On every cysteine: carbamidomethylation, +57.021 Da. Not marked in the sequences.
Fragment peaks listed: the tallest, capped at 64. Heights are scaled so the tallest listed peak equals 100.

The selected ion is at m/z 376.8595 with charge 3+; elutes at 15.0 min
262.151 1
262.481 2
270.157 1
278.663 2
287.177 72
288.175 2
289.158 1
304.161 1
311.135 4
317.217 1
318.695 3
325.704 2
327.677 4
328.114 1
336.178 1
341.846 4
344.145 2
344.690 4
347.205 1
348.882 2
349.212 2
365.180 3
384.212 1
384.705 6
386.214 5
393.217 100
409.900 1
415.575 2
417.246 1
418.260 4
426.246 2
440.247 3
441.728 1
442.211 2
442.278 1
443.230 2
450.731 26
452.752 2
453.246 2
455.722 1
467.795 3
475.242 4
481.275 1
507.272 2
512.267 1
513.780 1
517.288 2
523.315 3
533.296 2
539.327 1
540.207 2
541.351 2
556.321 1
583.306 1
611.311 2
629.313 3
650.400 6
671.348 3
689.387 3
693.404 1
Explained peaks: 304.16 y_2, 287.18 y_4^2, 344.69 y_5^2, 393.22 y_6^2, 262.48 y_6^3, 450.73 y_7^2, 507.27 y_8^2, 344.15 b_3, 556.32 y_4-17, 278.66 y_4-17^2, 671.35 y_5-17, 336.18 y_5-17^2, 384.21 y_6-18^2, 384.71 y_6-17^2, 441.73 y_7-18^2, 328.11 internal-DPD, 611.31 internal-PDLRE
Shortlist:
1. DLDPDLRER	very high, 99%
Monoisotopic mass: 1127.5571 Da
Error: -0.4 ppm
Intensity explained: 70%
Cleavages seen: 6 of 8
Protein: Heat shock protein 70 family protein (MXAN_5323, Q1D1K0)
Position in protein: 873-881
Taxon: Myxococcus xanthus
Neutral mass: 1127.557 Da
Order not shown by the fragments: L6-R7, E8-R9

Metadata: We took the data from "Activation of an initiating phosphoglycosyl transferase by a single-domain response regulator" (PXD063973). Sample organism: Myxococcus xanthus DK 1622. Sample conditions: strain: DK1622 background; material: cells. The protein sample was treated with trypsin for digestion. Fragmentation: HCD; instrument: Orbitrap Exploris 480.